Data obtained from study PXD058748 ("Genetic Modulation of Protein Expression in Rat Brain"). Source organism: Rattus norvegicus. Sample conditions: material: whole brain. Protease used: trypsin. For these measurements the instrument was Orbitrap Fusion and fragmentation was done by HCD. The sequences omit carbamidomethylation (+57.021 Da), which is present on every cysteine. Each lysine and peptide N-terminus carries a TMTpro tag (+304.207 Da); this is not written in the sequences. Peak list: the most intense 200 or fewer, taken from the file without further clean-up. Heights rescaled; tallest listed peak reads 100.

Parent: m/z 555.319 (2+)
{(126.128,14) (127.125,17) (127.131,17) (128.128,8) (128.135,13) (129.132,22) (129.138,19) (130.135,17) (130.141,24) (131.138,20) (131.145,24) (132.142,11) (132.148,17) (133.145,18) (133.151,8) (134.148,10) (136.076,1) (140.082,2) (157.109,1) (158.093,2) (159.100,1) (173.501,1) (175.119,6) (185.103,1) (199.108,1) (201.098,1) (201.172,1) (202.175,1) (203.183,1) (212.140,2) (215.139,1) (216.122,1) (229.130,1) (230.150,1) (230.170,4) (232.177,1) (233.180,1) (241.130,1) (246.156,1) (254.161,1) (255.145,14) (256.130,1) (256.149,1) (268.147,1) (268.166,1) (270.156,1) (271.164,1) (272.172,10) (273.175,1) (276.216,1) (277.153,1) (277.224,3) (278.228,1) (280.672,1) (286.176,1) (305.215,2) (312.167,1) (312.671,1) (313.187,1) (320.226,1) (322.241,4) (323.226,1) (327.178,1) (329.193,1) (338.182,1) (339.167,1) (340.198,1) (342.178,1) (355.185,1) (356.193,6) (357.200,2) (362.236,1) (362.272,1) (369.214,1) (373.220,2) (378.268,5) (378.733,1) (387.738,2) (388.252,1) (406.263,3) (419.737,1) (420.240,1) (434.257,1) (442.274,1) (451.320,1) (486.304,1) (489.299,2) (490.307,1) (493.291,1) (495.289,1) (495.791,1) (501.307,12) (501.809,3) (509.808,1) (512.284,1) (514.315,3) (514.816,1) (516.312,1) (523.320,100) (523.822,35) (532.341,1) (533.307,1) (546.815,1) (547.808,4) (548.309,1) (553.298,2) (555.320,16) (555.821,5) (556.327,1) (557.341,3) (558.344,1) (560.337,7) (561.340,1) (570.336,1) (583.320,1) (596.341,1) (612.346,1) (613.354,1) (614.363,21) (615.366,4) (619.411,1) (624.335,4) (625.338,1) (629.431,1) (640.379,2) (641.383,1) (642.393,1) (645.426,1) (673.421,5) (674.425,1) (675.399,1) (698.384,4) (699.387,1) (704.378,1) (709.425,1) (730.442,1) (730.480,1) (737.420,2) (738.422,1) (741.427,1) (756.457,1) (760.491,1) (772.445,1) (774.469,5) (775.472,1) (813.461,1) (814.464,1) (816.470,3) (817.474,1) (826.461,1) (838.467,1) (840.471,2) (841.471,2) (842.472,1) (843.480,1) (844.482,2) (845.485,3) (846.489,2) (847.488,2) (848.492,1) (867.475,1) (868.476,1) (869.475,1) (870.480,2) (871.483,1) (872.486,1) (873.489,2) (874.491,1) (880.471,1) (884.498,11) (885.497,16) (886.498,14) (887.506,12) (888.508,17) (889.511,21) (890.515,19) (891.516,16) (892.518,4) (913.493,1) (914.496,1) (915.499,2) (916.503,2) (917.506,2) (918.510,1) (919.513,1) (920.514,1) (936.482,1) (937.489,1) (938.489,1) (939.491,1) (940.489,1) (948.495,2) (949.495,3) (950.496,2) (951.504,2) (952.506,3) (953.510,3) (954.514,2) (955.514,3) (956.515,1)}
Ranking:
1. TM(+15.99)AITPR - 99%
Molecular formula: C41[13C]7H85N11[15N]2O14S; Calculated mass: 1108.6235 Da; Bonds covered: 6 of 6
What each peak is: 175.12 (y1), 272.17 (y2), 373.22 (y3), 486.30 (y4), 557.34 (y5), 704.38 (y6), 406.26 (b1), 553.30 (b2), 624.34 (b3), 737.42 (b4), 838.47 (b5), 157.11 (y1-H2O), 158.09 (y1-NH3), 254.16 (y2-H2O), 255.15 (y2-NH3), 356.19 (y3-NH3), 640.38 (y6-CH4SO), 489.30 (b2-CH4SO), 560.34 (b3-CH4SO), 673.42 (b4-CH4SO), 774.47 (b5-CH4SO), 917.51 (b6-H2O), 378.27 (a1), 596.34 (a3), 709.43 (a4), 523.32 (prec-CH4SO++), 555.32 (prec++), 305.22 (intact tag), 126.13 (reporter ion), 127.13 (reporter ion), 127.13 (reporter ion), 128.13 (reporter ion), 128.14 (reporter ion), 129.13 (reporter ion), 129.14 (reporter ion), 130.14 (reporter ion), 130.14 (reporter ion), 131.14 (reporter ion), 131.15 (reporter ion), 132.14 (reporter ion), 132.15 (reporter ion), 133.15 (reporter ion), 133.15 (reporter ion), 134.15 (reporter ion), 256.15 (y2-NH3 13C), 273.18 (y2 13C), 357.20 (y3-NH3 13C), 490.31 (b2-CH4SO 13C), 523.82 (prec-CH4SO++ 13C), 555.82 (prec++ 13C), 556.33 (prec++ 13C2), 558.34 (y5 13C), 561.34 (b3-CH4SO 13C), 625.34 (b3 13C), 641.38 (y6-CH4SO 13C), 674.43 (b4-CH4SO 13C), 738.42 (b4 13C), 775.47 (b5-CH4SO 13C), 918.51 (b6-H2O 13C)